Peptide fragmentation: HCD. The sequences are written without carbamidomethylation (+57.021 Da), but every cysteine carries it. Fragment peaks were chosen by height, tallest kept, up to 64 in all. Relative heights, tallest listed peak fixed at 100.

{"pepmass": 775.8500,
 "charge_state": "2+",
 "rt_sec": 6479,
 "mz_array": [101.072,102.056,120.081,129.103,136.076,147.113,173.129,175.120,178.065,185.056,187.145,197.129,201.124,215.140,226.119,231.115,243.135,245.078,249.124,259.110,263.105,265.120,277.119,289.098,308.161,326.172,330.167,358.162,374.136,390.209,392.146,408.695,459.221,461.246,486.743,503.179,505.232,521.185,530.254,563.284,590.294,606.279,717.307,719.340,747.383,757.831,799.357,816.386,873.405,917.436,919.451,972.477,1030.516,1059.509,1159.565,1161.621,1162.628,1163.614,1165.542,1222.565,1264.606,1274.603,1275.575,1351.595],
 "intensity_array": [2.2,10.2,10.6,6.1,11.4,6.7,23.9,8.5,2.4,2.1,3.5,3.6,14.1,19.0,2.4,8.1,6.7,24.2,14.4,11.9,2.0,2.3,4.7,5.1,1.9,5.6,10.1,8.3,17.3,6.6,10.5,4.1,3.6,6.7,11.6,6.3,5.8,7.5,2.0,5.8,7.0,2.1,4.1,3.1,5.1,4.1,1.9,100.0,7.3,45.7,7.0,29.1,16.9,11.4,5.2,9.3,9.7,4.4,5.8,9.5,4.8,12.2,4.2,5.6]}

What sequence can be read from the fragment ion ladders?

Precursor m/z 775.8500, charge 2+, neutral mass 1549.685 Da.

y series from the C-terminal end, starting value H2O + H+ (19.018):
y1 175.120: +156.102 = R
y? 461.246: +286.126 = a gap that this step does not resolve
y? 590.294: +129.048 = E
y? 719.340: +129.046 = E
y? 816.386: +97.046 = P
y? 917.436: +101.050 = T
y? 1030.516: +113.080 = L/I
y? 1159.565: +129.049 = maybe E
y? 1274.603: +115.038 = D
The gap from the last y ion to the whole peptide (MH+) is 276.09, which corresponds to possibly E + M(+15.99)

b series, reading in from the N-terminus, initial value a proton (1.007):
b2 277.119: +276.112 = possibly E + F
b3 392.146: +115.027 = D
b4 521.185: +129.039 = maybe E

These steps get as far as <gap 276.112>D<gap 129.039>LTPEE<gap 286.126>R, leaving the gaps open. Leu and Ile weigh the same, so both are written L.

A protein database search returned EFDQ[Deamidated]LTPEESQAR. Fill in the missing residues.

- EF: calculated 276.111, observed 276.112
- Q[Deamidated]: calculated 129.043, observed 129.039
- SQA: calculated 286.128, observed 286.126
The peptide's calculated mass is 1549.690 Da.

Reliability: almost certain
Annotation:
816.386: y7
917.436: y8
245.078: int(DQ[Deamidated])
215.140: int(LT)
374.136: b3-H2O
1030.516: y9
249.124: a2
1274.603: y11
259.110: b2-H2O
120.081: imm F
392.146: b3
102.056: a1
175.120: y1
358.162: int(DQ[Deamidated]L)
521.185: b4
590.294: y5
243.135: int(Q[Deamidated]L)
461.246: y4
503.179: b4-H2O
505.232: int(FDQ[Deamidated]L)
1159.565: y10
277.119: b2
717.307: b6-H2O
408.695: y7++
459.221: y8++
197.129: int(LT-H2O)
187.145: int(LT-CO)
719.340: y6
101.072: imm Q
263.105: int(FD)
799.357: y7-NH3